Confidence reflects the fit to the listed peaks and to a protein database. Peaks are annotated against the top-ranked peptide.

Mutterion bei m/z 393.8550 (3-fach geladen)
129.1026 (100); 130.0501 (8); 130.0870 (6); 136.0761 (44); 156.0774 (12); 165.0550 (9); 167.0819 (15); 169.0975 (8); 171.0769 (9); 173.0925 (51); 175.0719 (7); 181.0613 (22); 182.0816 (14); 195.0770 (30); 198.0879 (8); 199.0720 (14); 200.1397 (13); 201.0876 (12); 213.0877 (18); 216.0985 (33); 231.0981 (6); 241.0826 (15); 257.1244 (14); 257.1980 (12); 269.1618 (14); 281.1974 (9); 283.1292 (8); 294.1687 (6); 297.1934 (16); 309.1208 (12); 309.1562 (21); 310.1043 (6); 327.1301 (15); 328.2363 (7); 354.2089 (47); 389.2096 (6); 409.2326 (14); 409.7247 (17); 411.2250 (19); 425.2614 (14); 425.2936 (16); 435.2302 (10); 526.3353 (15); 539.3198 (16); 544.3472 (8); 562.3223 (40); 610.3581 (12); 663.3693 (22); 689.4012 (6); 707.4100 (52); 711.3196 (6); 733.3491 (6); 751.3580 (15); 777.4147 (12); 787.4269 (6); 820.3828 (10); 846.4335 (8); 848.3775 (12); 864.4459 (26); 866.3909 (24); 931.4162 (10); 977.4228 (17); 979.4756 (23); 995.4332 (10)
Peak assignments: 269.1618 is y2 | 425.2614 is y3 | 562.3223 is y4 | 663.3693 is y5 | 777.4147 is y6 | 389.2096 is y6^2+ | 864.4459 is y7 | 979.4756 is y8 | 201.0876 is b2 | 846.4335 is y7-18 | 173.0925 is a2
Best match: AEDSNTHRHL
Posterior probability: 99%
Also possible: n/a
Mods: none; Formula: C47H74N18O18; Matched intensity: 21%; Cleavages seen: 7 of 9; Species: Homo sapiens; Measured neutral mass: 1178.543 Da; Order not shown by the fragments: A1-E2, H9-L10

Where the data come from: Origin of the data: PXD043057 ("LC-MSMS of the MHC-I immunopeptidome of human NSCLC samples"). The sample analysed here came from Homo sapiens. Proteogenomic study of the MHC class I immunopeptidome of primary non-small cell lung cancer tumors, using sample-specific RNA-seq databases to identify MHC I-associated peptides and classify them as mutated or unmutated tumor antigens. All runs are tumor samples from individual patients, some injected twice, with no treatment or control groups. Conditions of this sample: material: lung tumor tissue; clinical group: non-small cell lung carcinoma; extract: MHC class I immunoprecipitation (W6/32), eluted peptides. Digestion protocol: none (no protease). Which instrument? orbitrap.